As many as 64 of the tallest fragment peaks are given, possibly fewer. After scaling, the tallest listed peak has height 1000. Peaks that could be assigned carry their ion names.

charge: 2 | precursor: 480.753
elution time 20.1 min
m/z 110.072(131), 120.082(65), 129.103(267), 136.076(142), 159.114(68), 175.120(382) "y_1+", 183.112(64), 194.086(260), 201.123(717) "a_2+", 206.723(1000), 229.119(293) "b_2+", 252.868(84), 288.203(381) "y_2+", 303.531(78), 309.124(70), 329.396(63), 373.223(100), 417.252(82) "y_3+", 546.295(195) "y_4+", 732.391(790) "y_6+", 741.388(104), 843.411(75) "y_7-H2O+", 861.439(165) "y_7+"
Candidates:
1. VESVEEIR: confident
Modifications: none; Molecular formula: C40H69N11O16; Calculated mass: 959.4924 Da; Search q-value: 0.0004; Precursor neutral mass: 959.491 Da; Stretches of unproven order: S3-V4

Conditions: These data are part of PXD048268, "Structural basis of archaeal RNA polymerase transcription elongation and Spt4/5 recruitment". Sample organism: Pyrococcus furiosus. Sample conditions: material: His-tag affinity eluate from cell lysate; genotype: His-tagged rpoD (RNA polymerase subunit D); treatment: pulldown bait: His-tagged RNA polymerase; time: 12 hours growth; medium: half-strength SME with yeast extract, peptone, pyruvate; setting: 95 °C, anaerobic. Protease used: trypsin. The data come from Q Exactive HF.